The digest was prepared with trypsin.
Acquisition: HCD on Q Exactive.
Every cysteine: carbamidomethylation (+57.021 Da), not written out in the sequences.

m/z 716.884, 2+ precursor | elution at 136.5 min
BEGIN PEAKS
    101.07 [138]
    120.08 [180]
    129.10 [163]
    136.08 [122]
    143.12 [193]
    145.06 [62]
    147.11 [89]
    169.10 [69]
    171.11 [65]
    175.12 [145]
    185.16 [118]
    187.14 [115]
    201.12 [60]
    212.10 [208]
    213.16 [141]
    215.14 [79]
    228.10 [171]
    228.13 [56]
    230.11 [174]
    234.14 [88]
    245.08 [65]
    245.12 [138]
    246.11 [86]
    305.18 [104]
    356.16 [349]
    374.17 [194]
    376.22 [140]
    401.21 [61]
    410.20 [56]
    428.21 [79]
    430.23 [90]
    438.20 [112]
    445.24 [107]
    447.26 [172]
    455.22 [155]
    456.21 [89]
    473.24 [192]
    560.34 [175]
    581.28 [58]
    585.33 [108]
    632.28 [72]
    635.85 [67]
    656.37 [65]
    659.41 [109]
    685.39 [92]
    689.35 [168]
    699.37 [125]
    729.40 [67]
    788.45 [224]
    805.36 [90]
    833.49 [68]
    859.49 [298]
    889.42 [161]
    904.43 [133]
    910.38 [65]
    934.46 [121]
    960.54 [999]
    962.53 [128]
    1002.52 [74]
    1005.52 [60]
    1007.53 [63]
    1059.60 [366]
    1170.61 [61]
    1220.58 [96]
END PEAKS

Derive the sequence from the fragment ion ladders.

The precursor ion (m/z 716.884, charge 2+) has a neutral mass of 1431.753 Da.

y fragments, read from the C-terminus, starting with one water and one proton (19.018):
y1 147.11: +128.09 = K
y2 234.14: +87.03 = S
y3 305.18: +71.04 = A
y4 376.22: +71.04 = A
y5 447.26: +71.04 = A
y6 560.34: +113.08 = L/I
y7 659.41: +99.07 = V
y8 788.45: +129.04 = E
y9 859.49: +71.04 = A
y10 960.54: +101.05 = T
y11 1059.60: +99.06 = V
Remainder from the last y ion to MH+: 373.16 = a stretch that the mass alone does not identify

Here is the b series, read from the N-terminus and starting from a proton (1.007):
b2 145.06: +144.05 = perhaps G + S (order unknown)
b3 246.11: +101.05 = T
b4 374.17: +128.06 = Q
b5 473.24: +99.07 = V

Reading, N- to C-terminus: [144.05 Da]TQVTAEVLAAASK (unresolved stretches are given as masses). Read L as L or I.

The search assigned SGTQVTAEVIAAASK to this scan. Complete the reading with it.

144.05: SG, 144.053 by calculation
Peptide mass: 1431.757 Da (calculated).

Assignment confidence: 99%
Annotated peaks: 101.07 [Q immonium], 129.10 [y1-18], 145.06 [b2], 147.11 [y1], 185.16 [internal-VI-28], 201.12 [internal-VT], 212.10 [internal-TQ-18], 213.16 [internal-VI], 228.10 [b3-18], 228.13 [internal-QV], 230.11 [internal-TQ], 234.14 [y2], 246.11 [b3], 305.18 [y3], 356.16 [b4-18], 374.17 [b4], 376.22 [y4], 430.23 [y5-17], 445.24 [a5], 447.26 [y5], 455.22 [b5-18], 456.21 [b5-17], 473.24 [b5], 560.34 [y6], 585.33 [y12-18^2], 635.85 [y13-18^2], 659.41 [y7], 788.45 [y8], 859.49 [y9], 960.54 [y10], 1059.60 [y11]